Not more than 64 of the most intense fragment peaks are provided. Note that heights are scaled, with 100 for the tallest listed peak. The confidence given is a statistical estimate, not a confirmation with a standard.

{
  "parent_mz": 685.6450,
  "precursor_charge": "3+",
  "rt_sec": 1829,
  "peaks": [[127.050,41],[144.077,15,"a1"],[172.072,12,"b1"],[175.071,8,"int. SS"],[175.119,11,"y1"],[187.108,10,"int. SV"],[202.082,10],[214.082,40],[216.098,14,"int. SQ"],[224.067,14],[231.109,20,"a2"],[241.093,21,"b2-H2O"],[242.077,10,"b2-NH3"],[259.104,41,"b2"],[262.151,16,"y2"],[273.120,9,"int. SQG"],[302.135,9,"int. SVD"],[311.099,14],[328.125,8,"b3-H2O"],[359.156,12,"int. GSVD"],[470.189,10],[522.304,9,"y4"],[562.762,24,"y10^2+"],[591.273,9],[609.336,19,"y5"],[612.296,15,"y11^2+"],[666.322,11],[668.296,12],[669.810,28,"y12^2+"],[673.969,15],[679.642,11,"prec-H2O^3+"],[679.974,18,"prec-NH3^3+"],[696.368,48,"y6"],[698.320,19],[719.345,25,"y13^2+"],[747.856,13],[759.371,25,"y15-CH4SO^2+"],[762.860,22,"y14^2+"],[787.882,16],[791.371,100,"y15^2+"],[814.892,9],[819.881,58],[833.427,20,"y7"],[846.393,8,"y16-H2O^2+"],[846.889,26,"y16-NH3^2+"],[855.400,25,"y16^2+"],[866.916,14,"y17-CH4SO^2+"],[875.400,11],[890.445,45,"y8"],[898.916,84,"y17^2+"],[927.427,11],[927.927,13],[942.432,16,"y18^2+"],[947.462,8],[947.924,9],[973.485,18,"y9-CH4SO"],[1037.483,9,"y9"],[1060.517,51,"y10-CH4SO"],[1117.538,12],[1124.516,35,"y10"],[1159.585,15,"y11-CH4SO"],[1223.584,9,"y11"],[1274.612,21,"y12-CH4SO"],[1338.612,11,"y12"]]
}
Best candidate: [+57.0215]-NSSQGSVDVSM[+15.9949]GHSSFISR (highly likely)
Mods: carbamidomethylation on the N-terminus and oxidation on M11
Molecular formula: C82H131N27O33S
Calculated monoisotopic mass: 2053.9123 Da
Precursor mass error: +0.4 ppm
Bond coverage: 17 of 18
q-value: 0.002

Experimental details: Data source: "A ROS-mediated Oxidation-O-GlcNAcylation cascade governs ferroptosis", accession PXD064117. The sample was sourced from Homo sapiens. The sample: material: immunoprecipitated FOXK2 protein; extract: FOXK2 immunoprecipitation, S-Trap digest. Digest: trypsin. The spectra come from Orbitrap Fusion Lumos, and fragmentation was by HCD.